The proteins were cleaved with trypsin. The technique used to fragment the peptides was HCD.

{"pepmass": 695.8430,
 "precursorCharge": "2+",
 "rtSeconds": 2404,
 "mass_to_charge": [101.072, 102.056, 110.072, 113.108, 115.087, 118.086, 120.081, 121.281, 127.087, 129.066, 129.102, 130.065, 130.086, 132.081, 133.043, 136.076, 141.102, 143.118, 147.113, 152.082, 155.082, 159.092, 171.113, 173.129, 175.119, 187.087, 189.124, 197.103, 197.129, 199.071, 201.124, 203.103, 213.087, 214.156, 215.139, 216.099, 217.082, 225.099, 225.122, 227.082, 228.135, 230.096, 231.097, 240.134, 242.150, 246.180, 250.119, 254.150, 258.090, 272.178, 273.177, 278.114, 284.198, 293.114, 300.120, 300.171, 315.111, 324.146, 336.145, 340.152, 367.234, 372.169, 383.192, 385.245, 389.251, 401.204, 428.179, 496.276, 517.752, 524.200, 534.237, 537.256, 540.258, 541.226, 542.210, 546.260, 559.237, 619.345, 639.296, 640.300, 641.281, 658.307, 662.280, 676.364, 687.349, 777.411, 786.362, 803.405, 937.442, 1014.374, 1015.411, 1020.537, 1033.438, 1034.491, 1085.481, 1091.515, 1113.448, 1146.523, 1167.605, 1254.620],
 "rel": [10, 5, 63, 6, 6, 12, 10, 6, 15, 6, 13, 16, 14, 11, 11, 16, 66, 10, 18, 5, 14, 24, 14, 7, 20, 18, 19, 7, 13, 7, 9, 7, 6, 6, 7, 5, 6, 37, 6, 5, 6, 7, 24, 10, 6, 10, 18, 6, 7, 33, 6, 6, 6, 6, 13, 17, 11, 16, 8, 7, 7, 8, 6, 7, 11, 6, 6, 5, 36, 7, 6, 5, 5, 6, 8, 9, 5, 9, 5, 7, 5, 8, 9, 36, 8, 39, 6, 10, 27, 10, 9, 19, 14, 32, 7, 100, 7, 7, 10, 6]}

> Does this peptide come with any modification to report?
Yes, namely carbamidomethylation on C5.

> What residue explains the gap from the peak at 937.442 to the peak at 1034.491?
Between the peaks lies a gap of 97.049, matching proline (P), for which the residue mass is 97.053.

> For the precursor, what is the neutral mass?
Neutral mass: 1389.671 Da; formula: (m/z − 1.00728) × 2.

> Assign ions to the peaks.
175.119 [y1 +R], 389.251 [y3 +TI], 619.345 [y5 +TE], 676.364 [y6 +G], 777.411 [y7 +T], 937.442 [y8 +C(cam)], 1034.491 [y9 +P], 517.752 [y9^2], 1091.515 [y10 +G], 546.260 [y10^2], 639.296 [y11^2 +W], 300.171 [b2 +LW], 537.256 [y10-18^2], 1085.481 [b10-18], 272.178 [a2], 315.111 [int GPC(cam)], 102.056 [imm. E], 133.043 [imm. C(cam)], 159.092 [imm. W]

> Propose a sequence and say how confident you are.
1. LWGPC(cam)TGTETIR (very high)

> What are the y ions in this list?
y1, y3, y5, y6, y7, y8, y9, y10 and y11.

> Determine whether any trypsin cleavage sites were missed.
Zero missed sites.

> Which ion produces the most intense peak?
m/z 1091.515 is assigned as y10, that is, the last 10 residues (GPCTGTETIR), charge 1+.

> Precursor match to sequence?
+0.3 ppm, based on a calculated m/z of 695.8428.